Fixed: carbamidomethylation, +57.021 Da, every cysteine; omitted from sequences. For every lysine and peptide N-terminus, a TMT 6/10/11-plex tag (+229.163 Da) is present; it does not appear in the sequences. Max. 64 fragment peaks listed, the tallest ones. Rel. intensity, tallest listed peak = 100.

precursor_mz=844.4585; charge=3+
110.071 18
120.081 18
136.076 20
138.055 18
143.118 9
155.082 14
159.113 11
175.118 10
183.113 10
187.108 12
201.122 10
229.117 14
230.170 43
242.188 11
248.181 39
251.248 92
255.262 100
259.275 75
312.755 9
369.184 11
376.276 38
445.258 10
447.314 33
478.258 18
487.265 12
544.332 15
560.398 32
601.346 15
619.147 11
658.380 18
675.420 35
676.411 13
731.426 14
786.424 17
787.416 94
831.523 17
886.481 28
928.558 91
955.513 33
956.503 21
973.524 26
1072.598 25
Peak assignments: {"b6": 787.416, "y7": 928.558, "tag ion": 230.170, "y1": 376.276, "y4": 675.420, "y2": 447.314, "b8-H2O": 955.513, "y3": 560.398, "b7": 886.481, "b8": 973.524, "b9": 1072.598, "b8-NH3": 956.503, "b5": 658.380, "y6": 831.523, "b3": 544.332, "b4": 601.346, "internal Q(+0.98)V": 229.117, "internal PG": 155.082, "internal VS": 187.108, "internal VS-CO": 159.113, "internal Q(+0.98)V-CO": 201.122, "b2": 445.258}
Putative IDs:
1. SQVGGQ(+0.98)VSVEVDSTPGVDLAK, very high, 99%
Cleavages seen: 14 of 20
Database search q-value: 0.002
Species: Mus musculus
Measured neutral mass: 2530.354 Da

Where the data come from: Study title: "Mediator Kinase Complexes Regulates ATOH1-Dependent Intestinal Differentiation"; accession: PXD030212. organism=Mus musculus. The sample: material: small intestinal organoids. The protease here was trypsin. Measured on Orbitrap Exploris 480.